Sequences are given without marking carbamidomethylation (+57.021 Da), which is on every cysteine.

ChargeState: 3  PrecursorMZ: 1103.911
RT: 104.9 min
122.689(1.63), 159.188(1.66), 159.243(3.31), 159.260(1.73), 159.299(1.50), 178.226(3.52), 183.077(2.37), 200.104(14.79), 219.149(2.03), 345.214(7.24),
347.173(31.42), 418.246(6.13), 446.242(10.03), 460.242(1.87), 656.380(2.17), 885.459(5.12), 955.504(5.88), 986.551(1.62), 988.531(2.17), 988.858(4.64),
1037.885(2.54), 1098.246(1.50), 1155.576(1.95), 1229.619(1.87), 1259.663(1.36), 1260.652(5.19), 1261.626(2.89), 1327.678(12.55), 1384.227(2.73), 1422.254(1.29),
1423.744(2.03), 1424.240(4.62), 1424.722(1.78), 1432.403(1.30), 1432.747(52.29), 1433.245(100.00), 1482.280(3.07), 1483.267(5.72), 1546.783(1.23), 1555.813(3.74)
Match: AQFVPLPVSVSVEFAVAATDCIAKEVVDPTK and a sodium ion in place of a proton (+21.982 Da), position not fixed by the fragments
Match probability: 40%
Runners-up: anything else (prob. 60%)
Peak annotations:
183.077: b2-NH3
200.104: b2
345.214: y3
347.173: b3
418.246: a4
446.242: b4
460.242: y4
656.380: b6
885.459: y17-H2O++
986.551: y9
1229.619: y23++
1259.663: y11
1327.678: y25++
1384.227: y26++
1423.744: y27-H2O++
1424.240: y27-NH3++
1432.747: y27++
1433.245: y27++ iso1
1482.280: y28++
1483.267: b28++
1546.783: y14
1555.813: y29++

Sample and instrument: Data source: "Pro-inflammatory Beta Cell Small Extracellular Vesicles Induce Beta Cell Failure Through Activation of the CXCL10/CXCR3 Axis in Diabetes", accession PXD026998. The sample material stems from Mus musculus. Pelleted small EVs lysed in 2% SDS, BCA quantified, trypsin digested overnight; nanoLC-MS/MS on Orbitrap Fusion Lumos in data-dependent mode; MaxQuant/Andromeda search against mouse SwissProt, label-free with match between runs. The sample: strain: MIN6; material: small extracellular vesicles from beta cells; treatment: pro-inflammatory cytokines. Proteins were proteolysed with trypsin. Acquisition: HCD on Orbitrap Fusion Lumos.